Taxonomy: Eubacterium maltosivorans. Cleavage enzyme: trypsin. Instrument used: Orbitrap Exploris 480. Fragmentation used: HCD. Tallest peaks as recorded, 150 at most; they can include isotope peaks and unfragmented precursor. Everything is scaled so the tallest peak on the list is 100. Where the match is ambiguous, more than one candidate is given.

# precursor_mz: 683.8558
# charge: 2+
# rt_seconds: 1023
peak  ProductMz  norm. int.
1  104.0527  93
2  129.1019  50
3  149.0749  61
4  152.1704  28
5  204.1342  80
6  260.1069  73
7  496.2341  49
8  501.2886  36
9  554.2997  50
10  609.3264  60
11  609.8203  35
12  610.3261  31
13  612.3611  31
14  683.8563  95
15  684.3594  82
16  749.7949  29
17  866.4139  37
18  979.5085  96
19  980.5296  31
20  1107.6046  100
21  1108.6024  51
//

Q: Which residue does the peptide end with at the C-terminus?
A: K (lysine).

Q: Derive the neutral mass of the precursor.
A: Neutral mass: 1365.697 Da; formula: (m/z − 1.00728) × 2.

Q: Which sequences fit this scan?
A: MQKLEQLYEGK
Assignment confidence: 0.99
Close rivals: none

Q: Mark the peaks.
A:
104.0527 → Imm-M
129.1019 → y1-H2O
204.1342 → y2
260.1069 → b2
496.2341 → y4
501.2886 → b4
554.2997 → y9++
609.3264 → y5
609.8203 → y10-NH3++
610.3261 → y10-NH3++ isotope
683.8563 → prec++
684.3594 → prec++ isotope
866.4139 → y7
979.5085 → y8
1107.6046 → y9
1108.6024 → y9 isotope

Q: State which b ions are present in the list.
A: b2 and b4.

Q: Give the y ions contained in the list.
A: y2, y4, y5, y7, y8 and y9.